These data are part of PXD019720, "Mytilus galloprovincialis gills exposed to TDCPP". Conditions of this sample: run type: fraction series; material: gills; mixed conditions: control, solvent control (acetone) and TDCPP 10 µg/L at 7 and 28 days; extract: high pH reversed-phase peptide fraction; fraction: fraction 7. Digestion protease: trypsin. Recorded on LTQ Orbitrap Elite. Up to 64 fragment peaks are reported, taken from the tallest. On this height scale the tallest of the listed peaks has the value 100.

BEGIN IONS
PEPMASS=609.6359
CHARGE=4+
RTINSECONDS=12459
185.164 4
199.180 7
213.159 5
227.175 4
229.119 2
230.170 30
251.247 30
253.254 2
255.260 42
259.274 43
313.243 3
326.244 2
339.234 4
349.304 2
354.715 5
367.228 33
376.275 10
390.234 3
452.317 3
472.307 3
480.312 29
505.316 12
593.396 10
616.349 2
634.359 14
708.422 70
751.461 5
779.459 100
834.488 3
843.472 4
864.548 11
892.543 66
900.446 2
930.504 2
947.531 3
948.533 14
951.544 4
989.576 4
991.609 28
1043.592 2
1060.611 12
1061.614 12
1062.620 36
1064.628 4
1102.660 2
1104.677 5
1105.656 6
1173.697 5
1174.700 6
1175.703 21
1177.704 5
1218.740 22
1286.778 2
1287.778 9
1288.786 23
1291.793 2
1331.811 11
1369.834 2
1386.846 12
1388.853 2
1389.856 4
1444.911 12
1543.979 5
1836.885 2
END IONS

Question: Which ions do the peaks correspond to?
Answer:
  376.275 y1
  505.316 y2
  634.359 y3
  1105.656 y5
  1218.740 y6
  1543.979 y9
  864.548 y11++
  367.228 b1
  480.312 b2
  593.396 b3
  708.422 b4
  354.715 b4++
  779.459 b5
  390.234 b5++
  892.543 b6
  991.609 b7
  1444.911 b11
  616.349 y3-H2O
  339.234 a1
  452.317 a2
  751.461 a5
  185.164 LV-CO internal
  199.180 LL-CO internal
  213.159 LV internal
  227.175 LL internal
  229.119 LD internal
  326.244 LVL internal
  472.307 NK[TMT6plex] internal
  230.170 whole tag

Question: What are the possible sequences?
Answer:
1. [TMT6plex]-HLLDALVLLINK[TMT6plex]EEK[TMT6plex] 0.99

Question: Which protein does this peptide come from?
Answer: Cofilin (MGAL_10B014486, A0A8B6CVU1), residues 28 to 42.